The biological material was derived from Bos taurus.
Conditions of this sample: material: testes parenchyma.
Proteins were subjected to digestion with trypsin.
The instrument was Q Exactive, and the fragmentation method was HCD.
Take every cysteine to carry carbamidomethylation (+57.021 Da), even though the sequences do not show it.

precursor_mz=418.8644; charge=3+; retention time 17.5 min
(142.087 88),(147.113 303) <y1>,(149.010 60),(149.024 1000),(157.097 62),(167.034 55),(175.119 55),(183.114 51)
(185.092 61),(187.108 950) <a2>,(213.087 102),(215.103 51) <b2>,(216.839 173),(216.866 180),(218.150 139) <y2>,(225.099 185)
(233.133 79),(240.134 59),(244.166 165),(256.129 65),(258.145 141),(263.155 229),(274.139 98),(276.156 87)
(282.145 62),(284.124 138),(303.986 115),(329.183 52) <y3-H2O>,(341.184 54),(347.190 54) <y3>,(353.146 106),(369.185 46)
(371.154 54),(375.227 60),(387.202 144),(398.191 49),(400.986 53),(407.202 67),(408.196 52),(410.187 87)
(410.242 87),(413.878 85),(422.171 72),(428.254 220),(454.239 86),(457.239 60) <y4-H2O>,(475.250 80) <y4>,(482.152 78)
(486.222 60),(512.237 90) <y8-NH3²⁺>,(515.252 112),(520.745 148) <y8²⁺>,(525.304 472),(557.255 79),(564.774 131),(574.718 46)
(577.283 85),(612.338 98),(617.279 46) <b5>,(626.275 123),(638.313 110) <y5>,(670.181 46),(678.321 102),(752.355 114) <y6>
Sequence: DVCKNYQEAK
Assignment confidence: 99%
Alternative assignments: none
PTMs: only the fixed ones | Molecular formula: C52H83N15O19S | Precursor error: +0.3 ppm | Explained intensity: 27% | Bond coverage: 7 of 9 | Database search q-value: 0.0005 | Neutral mass: 1253.571 Da